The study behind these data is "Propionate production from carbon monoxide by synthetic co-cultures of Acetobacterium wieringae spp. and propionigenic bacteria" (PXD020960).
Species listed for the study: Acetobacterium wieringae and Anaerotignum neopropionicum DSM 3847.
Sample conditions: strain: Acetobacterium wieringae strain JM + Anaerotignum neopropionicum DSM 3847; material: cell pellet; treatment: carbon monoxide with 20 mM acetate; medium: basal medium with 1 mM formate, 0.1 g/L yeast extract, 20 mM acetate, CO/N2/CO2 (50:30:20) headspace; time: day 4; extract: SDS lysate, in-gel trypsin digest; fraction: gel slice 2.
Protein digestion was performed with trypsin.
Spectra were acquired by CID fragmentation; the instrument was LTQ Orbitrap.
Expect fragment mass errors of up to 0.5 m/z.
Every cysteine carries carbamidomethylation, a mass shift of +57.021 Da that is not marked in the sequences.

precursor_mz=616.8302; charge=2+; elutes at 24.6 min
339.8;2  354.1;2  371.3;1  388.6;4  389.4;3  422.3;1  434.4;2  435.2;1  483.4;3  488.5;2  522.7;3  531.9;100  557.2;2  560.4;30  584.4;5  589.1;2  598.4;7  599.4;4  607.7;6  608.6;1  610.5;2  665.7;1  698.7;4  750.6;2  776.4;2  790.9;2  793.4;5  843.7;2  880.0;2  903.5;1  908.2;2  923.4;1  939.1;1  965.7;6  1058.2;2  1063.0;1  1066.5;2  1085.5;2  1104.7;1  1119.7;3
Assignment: IGPGDQYILEK (prob. 99%)
Theoretical neutral mass: 1231.6449 Da | Mass error: +0.8 ppm | Bonds covered: 4 of 10 | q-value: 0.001 | Observed mass: 1231.646 Da
Ions assigned: [(793.4, "y6"), (965.7, "y8 +GD"), (483.4, "y8(2+)"), (531.9, "y9(2+) +P"), (1119.7, "y10 +G"), (560.4, "y10(2+)")]